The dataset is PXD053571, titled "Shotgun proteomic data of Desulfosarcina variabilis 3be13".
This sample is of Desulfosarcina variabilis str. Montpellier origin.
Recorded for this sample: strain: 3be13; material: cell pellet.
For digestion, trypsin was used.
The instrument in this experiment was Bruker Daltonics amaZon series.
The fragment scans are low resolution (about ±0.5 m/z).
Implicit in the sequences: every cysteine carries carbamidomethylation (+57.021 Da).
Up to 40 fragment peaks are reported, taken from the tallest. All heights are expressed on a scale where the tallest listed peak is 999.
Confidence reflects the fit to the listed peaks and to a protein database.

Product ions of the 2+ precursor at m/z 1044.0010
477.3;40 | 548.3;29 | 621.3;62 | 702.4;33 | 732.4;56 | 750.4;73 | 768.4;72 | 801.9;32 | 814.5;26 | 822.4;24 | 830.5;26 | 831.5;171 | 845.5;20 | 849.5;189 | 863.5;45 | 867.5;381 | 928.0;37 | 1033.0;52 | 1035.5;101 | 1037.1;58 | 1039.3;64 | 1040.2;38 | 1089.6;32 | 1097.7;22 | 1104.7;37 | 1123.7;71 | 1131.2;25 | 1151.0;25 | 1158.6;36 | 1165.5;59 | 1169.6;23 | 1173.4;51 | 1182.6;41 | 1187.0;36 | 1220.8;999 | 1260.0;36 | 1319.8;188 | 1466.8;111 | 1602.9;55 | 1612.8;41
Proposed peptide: FSSGELFVPEMLMAAQAMK (0.90)
Error: -3.0 ppm; Intensity explained: 64%; Bonds covered: 7 of 18; Source protein: Corrinoid methyltransferase (DSCW_61510, A0A5K7ZKF4); Observed mass: 2085.987 Da; Residues whose order the peaks leave open: F1-L6, E10-M11, L12-A14, Q16-K19
Peaks accounted for:
| m/z | ion |
|---|---|
| 477.3 | y4 |
| 548.3 | y5 |
| 621.3 | b6 |
| 732.4 | y7-H2O |
| 768.4 | b7 |
| 845.5 | y8-H2O |
| 849.5 | b8-H2O |
| 863.5 | y8 |
| 867.5 | b8 |
| 1123.7 | y10 |
| 1220.8 | y11 |
| 1319.8 | y12 |
| 1466.8 | y13 |